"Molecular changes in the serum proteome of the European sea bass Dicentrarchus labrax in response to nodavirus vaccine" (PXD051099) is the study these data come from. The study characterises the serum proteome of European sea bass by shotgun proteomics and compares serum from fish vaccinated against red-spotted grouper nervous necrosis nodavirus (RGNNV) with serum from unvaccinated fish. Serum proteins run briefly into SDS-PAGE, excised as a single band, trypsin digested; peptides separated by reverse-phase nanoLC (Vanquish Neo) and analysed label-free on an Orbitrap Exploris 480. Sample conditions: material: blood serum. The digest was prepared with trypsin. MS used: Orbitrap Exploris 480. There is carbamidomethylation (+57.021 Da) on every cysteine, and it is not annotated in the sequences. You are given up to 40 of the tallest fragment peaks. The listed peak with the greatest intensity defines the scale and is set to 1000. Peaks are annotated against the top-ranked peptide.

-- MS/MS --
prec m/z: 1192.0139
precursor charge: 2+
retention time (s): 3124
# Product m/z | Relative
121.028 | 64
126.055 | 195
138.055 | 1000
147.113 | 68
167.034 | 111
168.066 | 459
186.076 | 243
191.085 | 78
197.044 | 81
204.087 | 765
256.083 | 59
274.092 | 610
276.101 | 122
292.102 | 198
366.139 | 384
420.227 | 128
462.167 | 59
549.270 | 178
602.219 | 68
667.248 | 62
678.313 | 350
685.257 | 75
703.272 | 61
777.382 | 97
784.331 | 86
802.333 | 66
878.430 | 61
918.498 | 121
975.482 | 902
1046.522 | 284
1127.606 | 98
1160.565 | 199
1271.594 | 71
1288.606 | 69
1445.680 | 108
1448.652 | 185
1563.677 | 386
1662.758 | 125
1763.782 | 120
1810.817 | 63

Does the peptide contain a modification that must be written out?
No, none.

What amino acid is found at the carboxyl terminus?
Lysine, symbol K.

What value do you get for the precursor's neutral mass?
From (m/z − 1.00728) × 2 we get 2382.013 Da.

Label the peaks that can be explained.
147.113 y1, 420.227 y3, 549.270 y4, 678.313 y5, 777.382 y6, 878.430 y7, 975.482 y8, 1046.522 y9, 1160.565 y10, 1448.652 y12, 1563.677 y13, 1662.758 y14, 1763.782 y15, 276.101 b3, 462.167 b5, 1271.594 y11-NH3, 602.219 b7-H2O, 703.272 b8-H2O, 802.333 b9-H2O, 191.085 a2

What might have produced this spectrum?
- SMGADGTTVDCQNAPTVEECLK | 0.99

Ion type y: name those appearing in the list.
y1, y3, y4, y5, y6, y7, y8, y9, y10, y12, y13, y14 and y15.

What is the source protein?
Serotransferrin (A0A8C4EL87), residues 392 to 413 (not unique: other genes encoding it, 5).